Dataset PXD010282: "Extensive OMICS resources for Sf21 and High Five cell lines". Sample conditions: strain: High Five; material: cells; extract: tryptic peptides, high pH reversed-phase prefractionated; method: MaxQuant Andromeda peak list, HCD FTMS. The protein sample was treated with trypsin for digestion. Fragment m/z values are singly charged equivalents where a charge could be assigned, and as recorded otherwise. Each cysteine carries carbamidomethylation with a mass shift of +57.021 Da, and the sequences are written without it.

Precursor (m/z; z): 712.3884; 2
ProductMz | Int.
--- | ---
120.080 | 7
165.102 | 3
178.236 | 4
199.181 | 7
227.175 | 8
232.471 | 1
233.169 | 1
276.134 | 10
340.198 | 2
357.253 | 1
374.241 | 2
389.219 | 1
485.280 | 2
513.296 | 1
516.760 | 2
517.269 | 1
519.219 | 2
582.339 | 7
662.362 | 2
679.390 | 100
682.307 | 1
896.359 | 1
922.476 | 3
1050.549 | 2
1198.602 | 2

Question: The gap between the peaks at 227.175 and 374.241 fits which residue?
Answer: The spacing of 147.066 matches phenylalanine (F), whose residue mass is 147.068.

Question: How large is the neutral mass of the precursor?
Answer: Neutral mass: 1422.762 Da; formula: (m/z − 1.00728) × 2.

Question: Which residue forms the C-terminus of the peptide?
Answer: R = arginine.

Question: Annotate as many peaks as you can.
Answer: y4+ 485.28 | y5+ +P 582.34 | y6+ +P 679.39 | y6++ 340.20 | y8+ +QD 922.48 | y9+ +Q 1050.55 | b2+ +LL 227.18 | b3+ +F 374.24 | y6-NH3+ 662.36 | y9-H2O++ 516.76 | a2+ 199.18 | int(FQ) 276.13 | int(LFQ) 389.22 | int(FQQD) 519.22 | F immonium 120.08

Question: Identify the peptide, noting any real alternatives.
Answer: LLFQQDPPPNVR, probability 99%

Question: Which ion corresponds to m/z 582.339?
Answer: Identity of m/z 582.339: y5+ - the last 5 residues (PPNVR), charge 1+.

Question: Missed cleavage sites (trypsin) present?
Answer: Missed cleavages: none.

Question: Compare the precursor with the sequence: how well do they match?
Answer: Calculated m/z 712.3883 implies an error of +0.2 ppm.